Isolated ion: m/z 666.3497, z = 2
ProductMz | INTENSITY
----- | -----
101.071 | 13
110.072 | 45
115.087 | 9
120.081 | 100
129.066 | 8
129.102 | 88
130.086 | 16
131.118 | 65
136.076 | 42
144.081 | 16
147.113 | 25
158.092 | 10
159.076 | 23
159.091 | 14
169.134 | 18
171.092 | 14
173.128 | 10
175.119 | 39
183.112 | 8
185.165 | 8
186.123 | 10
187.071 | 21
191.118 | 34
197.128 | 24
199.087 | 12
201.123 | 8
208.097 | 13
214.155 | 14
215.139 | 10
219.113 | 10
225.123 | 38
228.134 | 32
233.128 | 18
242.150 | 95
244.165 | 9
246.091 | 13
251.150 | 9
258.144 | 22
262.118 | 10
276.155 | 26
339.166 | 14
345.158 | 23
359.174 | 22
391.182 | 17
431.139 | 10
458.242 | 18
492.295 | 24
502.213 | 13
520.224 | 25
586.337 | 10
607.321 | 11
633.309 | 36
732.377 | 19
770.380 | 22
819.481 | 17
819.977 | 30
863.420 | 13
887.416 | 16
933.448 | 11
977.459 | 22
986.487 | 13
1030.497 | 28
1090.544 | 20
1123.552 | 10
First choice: LQINMVIEDEK - 0.99
Molecular formula: C57H98N14O20S
Precursor error: +3.4 ppm
Matched intensity: 39%
Bonds covered: 9 of 10
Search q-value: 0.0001
Source protein: Elongation factor 1-beta (NCU06035, Q7S4F0)
Location: 193-203
Measured neutral mass: 1330.685 Da
Order taken from the database: L1-Q2
Assigned peaks:
y1: 147.113
y2: 276.155
y3: 391.182
y4: 520.224
y5: 633.309
y6: 732.377
y7: 863.420
y8: 977.459
y9: 1090.544
b2: 242.150
y1-H2O: 129.102
y1-NH3: 130.086
y2-H2O: 258.144
y4-H2O: 502.213
b2-NH3: 225.123
a2: 214.155
int(NMV): 345.158
int(INM): 359.174
int(INMV): 458.242
Imm-Q: 101.071

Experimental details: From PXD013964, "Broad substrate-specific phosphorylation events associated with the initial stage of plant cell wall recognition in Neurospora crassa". Origin (species): Neurospora crassa. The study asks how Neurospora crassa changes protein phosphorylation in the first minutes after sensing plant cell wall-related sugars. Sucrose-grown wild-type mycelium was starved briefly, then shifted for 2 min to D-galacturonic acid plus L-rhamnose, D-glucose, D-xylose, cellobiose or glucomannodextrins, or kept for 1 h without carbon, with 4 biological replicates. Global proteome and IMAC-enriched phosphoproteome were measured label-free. The sample: strain: FGSC 2489; genotype: wild type; medium: Vogel's salts, pre-grown on 2% sucrose; treatment: glucomannodextrins; dose: 2 mM; time: 2 minute. The digesting enzyme was trypsin. Which instrument? Q Exactive.